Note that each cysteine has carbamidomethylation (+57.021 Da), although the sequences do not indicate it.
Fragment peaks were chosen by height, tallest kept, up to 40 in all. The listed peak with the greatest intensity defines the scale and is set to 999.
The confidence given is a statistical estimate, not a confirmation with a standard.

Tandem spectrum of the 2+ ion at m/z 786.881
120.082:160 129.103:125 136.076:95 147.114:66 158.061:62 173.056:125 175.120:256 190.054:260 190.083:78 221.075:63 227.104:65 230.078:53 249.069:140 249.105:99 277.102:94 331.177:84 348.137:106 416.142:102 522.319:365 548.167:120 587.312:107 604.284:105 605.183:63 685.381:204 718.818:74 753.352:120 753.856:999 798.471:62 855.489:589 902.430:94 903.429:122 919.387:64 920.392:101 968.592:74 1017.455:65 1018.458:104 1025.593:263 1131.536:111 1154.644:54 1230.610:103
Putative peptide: (+42.01)-M(+15.99)DNEGIGLYPLHR (99%)
Calculated monoisotopic mass: 1571.7402 Da | Bond coverage: 9 of 12 | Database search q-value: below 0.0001
Assignments:
120.082 160 n/a
129.103 125 n/a
136.076 95 Y immonium
147.114 66 n/a
158.061 62 n/a
173.056 125 n/a
175.120 256 y1
190.054 260 b1
190.083 78 n/a
221.075 63 n/a
227.104 65 n/a
230.078 53 n/a
249.069 140 n/a
249.105 99 n/a
277.102 94 n/a
331.177 84 n/a
348.137 106 n/a
416.142 102 int DNEG
522.319 365 y4
548.167 120 b4
587.312 107 n/a
604.284 105 n/a
605.183 63 b5
685.381 204 y5
718.818 74 n/a
753.352 120 n/a
753.856 999 n/a
798.471 62 y6
855.489 589 y7
902.430 94 n/a
903.429 122 n/a
919.387 64 n/a
920.392 101 n/a
968.592 74 n/a
1017.455 65 n/a
1018.458 104 n/a
1025.593 263 y9
1131.536 111 n/a
1154.644 54 y10
1230.610 103 n/a

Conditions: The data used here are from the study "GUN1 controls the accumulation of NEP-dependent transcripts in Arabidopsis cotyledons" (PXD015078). In terms of species, the sample is from Arabidopsis thaliana. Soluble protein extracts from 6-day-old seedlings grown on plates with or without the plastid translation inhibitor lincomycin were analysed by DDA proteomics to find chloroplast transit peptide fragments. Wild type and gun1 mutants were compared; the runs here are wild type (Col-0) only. The sample: strain: Col-0; genotype: wild type; material: seedlings (cotyledons); treatment: none (no lincomycin); time: 6 days after sowing; extract: soluble protein fraction. Proteolysis was carried out with trypsin. The mass spectrometer used for acquisition was Q Exactive.